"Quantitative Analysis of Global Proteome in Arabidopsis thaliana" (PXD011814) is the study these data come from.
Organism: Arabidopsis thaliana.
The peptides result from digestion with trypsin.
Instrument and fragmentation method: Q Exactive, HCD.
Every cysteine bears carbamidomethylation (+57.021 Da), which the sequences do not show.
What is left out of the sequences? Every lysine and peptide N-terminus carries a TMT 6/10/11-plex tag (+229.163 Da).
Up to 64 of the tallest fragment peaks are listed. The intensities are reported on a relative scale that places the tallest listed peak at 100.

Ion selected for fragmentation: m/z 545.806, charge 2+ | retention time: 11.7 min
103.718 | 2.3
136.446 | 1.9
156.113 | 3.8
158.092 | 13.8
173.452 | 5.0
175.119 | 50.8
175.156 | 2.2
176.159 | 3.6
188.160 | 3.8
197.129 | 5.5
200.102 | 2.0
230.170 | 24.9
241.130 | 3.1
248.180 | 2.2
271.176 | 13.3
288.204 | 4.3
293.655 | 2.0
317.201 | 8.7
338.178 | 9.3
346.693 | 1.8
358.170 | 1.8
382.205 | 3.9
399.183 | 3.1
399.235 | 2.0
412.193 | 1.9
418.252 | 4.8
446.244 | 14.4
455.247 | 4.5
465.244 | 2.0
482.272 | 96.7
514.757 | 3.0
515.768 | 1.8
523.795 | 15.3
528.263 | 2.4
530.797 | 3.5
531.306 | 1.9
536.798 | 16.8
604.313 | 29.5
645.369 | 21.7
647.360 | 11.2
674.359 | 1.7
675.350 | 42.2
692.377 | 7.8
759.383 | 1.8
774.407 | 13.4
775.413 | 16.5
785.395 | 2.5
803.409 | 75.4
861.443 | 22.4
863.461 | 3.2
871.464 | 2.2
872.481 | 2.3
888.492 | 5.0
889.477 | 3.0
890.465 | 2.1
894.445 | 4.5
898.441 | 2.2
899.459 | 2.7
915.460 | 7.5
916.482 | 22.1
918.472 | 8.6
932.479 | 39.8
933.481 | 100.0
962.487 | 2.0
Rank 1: SETGAQIR, near certain
Modified residues: only the fixed ones
Cleavages seen: 6 of 7
Peak labels: b6 803.409; y1 175.119; b5 675.350; b4 604.313; intact tag 230.170; y6 645.369; precursor-H2O^2+ 536.798; a6 775.413; b2 446.244; y1-NH3 158.092; y7 774.407; y2-NH3 271.176; a5 647.360; b1 317.201; a2 418.252; y2 288.204; b7-NH3 899.459; b6-H2O 785.395; y3-NH3 399.235; AQ internal 200.102; TGAQ internal 358.170